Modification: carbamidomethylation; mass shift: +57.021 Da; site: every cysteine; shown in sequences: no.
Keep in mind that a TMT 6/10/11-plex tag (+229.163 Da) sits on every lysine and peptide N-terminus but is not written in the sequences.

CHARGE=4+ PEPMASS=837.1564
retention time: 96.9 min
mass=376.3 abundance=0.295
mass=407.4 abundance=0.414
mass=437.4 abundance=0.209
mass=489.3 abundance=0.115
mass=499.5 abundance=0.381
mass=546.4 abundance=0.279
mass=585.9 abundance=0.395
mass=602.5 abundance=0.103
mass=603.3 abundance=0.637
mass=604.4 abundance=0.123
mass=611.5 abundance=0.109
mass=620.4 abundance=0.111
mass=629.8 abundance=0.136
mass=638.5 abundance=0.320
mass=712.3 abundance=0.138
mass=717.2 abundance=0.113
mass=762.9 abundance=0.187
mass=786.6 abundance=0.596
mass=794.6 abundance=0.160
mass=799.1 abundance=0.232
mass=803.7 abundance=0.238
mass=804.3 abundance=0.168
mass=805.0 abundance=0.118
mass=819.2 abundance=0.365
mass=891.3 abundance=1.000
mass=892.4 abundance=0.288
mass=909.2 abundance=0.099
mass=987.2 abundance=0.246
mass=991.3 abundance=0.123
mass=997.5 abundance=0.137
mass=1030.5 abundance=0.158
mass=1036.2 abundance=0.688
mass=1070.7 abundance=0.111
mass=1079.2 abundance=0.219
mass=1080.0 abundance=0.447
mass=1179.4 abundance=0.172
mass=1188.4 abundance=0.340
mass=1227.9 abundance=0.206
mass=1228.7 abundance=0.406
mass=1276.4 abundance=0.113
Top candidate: MQNNSSPSISPNTSFTSDGS(+79.97)PSPLGGIK
Estimated confidence: leaning, 75%
Also possible: MQNNSSPSISPNTSFTS(+79.97)DGSPSPLGGIK (doubtful, 15%)
The doubt is over which residue is modified.
From protein: 5'-3' exoribonuclease 2 (XRN2, Q9H0D6)
Position in protein: 466-493
Organism: Homo sapiens
Precursor neutral mass: 3344.596 Da
Marked peaks, assuming the first:
y(1) 376.3
y(2) 489.3
y(3) 546.4
y(6) 2+ 407.4
y(8) 997.5
y(8) 2+ 499.5
y(10) 2+ 611.5
y(12) 2+ 712.3
y(13) 2+ 762.9
y(18) 2+ 1036.2
y(19) 2+ 1080.0
y(22) 2+ 1227.9
b(4) 717.2
b(5) 804.3
b(6) 891.3
b(9) 1188.4
b(10) 2+ 638.5
b(13) 2+ 794.6
y(19)-H3PO4 2+ 1030.5
y(19)-H2O 2+ 1070.7
y(4) or b(3) 603.3
y(18)-H3PO4 2+ or y(17) 2+ 987.2
y(21) 2+ or y(22)-H3PO4 2+ 1179.4
b(6) isotope 892.4

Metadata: Organism of origin: Homo sapiens. Recorded for this sample: strain: HEK293T; material: cells; extract: phosphopeptide enrichment (Fe-NTA); fraction: 1. Protein digestion was performed with trypsin. Note that the data were acquired on Orbitrap Fusion Lumos with CID fragmentation. MS2 resolution: low (0.5 m/z tolerance).